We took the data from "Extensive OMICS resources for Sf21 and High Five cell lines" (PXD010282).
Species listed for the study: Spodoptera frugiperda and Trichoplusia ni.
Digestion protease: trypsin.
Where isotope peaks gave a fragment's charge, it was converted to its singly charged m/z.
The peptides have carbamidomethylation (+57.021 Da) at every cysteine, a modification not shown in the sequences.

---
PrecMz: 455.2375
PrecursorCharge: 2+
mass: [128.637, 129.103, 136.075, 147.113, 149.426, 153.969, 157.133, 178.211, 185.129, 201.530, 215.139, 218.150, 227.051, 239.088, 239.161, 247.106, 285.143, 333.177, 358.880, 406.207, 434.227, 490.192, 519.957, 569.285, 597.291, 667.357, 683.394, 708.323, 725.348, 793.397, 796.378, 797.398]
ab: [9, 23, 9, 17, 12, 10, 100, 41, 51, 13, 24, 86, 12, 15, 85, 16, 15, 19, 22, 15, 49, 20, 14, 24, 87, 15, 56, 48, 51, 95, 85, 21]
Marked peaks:
  157.133 a2
  597.291 y5
  218.150 y2
  796.378 y7
  725.348 y6
  185.129 b2
  434.227 y4
  708.323 y6-NH3
  129.103 y1-H2O
  333.177 y3
  147.113 y1
  136.075 imm. Y
Best match: LAQYTDAK 0.99
Modified residues: none | Elemental formula: C40H64N10O14 | Monoisotopic mass: 908.4603 Da | Precursor error: +0.1 ppm | Share of listed intensity explained: 54% | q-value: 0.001 | Residues whose order the peaks leave open: none